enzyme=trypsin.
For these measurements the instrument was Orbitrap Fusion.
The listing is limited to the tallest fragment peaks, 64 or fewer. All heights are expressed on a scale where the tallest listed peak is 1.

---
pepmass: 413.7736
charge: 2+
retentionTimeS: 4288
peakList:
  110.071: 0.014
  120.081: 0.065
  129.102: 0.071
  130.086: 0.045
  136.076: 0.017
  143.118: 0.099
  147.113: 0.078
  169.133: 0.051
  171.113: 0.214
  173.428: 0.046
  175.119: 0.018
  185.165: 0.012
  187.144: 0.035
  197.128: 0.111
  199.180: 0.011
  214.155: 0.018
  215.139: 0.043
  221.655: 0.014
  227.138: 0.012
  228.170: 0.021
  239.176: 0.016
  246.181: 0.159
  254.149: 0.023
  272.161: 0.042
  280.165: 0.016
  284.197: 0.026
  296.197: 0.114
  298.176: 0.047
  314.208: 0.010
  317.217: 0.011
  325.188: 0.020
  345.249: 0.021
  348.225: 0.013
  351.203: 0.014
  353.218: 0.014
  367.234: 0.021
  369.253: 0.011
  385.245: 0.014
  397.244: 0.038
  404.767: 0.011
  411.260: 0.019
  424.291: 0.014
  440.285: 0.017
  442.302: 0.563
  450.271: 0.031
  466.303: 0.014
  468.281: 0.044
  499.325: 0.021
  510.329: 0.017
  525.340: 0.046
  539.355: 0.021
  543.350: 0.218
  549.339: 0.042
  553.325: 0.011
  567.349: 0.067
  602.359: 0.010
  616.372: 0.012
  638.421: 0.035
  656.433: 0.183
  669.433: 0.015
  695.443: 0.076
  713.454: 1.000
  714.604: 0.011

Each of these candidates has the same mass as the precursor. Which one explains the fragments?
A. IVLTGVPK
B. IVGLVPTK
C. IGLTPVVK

C, sequence IGLTPVVK. The number of matched b and y ions is 2 for A, 2 for B and 11 for C.

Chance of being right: 99%
Interpreted peaks:
ion	m/z
y1	147.11
y2	246.18
y3	345.25
y4	442.30
y4++	221.66
y5	543.35
y6	656.43
y7	713.45
b2	171.11
b3	284.20
b4	385.25
y1-H2O	129.10
y1-NH3	130.09
y2-H2O	228.17
y4-H2O	424.29
y5-H2O	525.34
y6-H2O	638.42
y7-H2O	695.44
y7-H2O++	348.23
b4-H2O	367.23
a2	143.12
parent-H2O++	404.77
internal-PV-CO	169.13
internal-LT-CO	187.14
internal-PV	197.13
internal-LT	215.14
internal-GLT-H2O	254.15
internal-GLT	272.16
internal-TPV-H2O	280.17
internal-PVV	296.20
internal-TPV	298.18
internal-TPVV	397.24
internal-LTPV	411.26